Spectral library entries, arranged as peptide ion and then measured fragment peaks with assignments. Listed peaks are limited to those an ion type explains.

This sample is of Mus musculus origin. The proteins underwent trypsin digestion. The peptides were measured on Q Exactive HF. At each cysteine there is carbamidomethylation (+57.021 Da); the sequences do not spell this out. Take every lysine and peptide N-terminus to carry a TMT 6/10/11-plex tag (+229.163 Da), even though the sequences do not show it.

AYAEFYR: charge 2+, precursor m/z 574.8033
mass=102.056, height=72 = immonium E
mass=112.088, height=103 = immonium R-NH3
mass=120.081, height=559 = immonium F
mass=136.076, height=999 = immonium Y
mass=158.093, height=237 = y1-NH3+
mass=175.119, height=574 = y1+
mass=201.087, height=72 = int AE
mass=207.113, height=103 = int YA-CO
mass=230.171, height=451 = cleaved tag
mass=235.108, height=188 = int YA
mass=273.213, height=172 = a1+
mass=301.208, height=326 = b1+
mass=321.156, height=210 = y2-NH3+
mass=338.184, height=73 = y2+
mass=348.155, height=73 = int AEF
mass=364.151, height=125 = int YAE
mass=436.277, height=90 = a2+
mass=464.272, height=356 = b2+
mass=468.225, height=95 = y3-NH3+
mass=485.252, height=207 = y3+
mass=507.314, height=94 = a3+
mass=535.309, height=451 = b3+
mass=636.357, height=216 = a4+
mass=664.352, height=764 = b4+
mass=685.331, height=83 = y5+
mass=783.426, height=98 = a5+
mass=811.422, height=125 = b5+
mass=848.395, height=101 = y6+
Chance of being right: 0.99

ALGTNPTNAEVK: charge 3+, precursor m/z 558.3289
mass=158.093, height=51 = int NA-CO
mass=171.113, height=242 = int LG
mass=181.098, height=172 = int PT-H2O
mass=186.088, height=63 = int NA
mass=199.108, height=85 = int PT
mass=230.171, height=449 = cleaved tag
mass=273.213, height=130 = a1+
mass=295.141, height=76 = int TNP-H2O
mass=301.208, height=355 = b1+
mass=313.150, height=69 = int TNP
mass=376.276, height=716 = y1+
mass=386.297, height=73 = a2+
mass=414.292, height=293 = b2+
mass=471.314, height=401 = b3+
mass=475.345, height=643 = y2+
mass=544.367, height=124 = a4+
mass=554.352, height=188 = b4-H2O+
mass=572.362, height=426 = b4+
mass=586.378, height=99 = y3-H2O+
mass=604.388, height=289 = y3+
mass=658.411, height=228 = a5+
mass=668.394, height=107 = b5-H2O+
mass=675.426, height=243 = y4+
mass=686.405, height=999 = b5+
mass=772.442, height=57 = y5-NH3+
mass=789.468, height=210 = y5+
mass=866.496, height=28 = b7-H2O+
mass=873.493, height=26 = y6-NH3+
Chance of being right: 0.99

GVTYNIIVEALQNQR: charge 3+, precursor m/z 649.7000
mass=136.076, height=184 = immonium Y
mass=175.119, height=109 = y1+
mass=201.124, height=46 = int VT
mass=229.119, height=93 = int VE
mass=230.171, height=292 = cleaved tag
mass=243.109, height=42 = int QN
mass=278.114, height=43 = int YN
mass=287.192, height=44 = b1+
mass=300.156, height=52 = int VEA
mass=358.266, height=46 = a2+
mass=386.261, height=116 = b2+
mass=400.195, height=51 = y3-NH3+
mass=417.221, height=79 = y3+
mass=469.299, height=56 = b3-H2O+
mass=487.309, height=285 = b3+
mass=528.253, height=44 = y4-NH3+
mass=545.281, height=116 = y4+
mass=658.362, height=100 = y5+
mass=729.400, height=180 = y6+
mass=736.422, height=141 = a5+
mass=764.416, height=999 = b5+
mass=849.506, height=107 = a6+
mass=858.445, height=183 = y7+
mass=877.500, height=287 = b6+
mass=957.513, height=237 = y8+
mass=990.585, height=51 = b7+
mass=1070.599, height=70 = y9+
Chance of being right: 0.99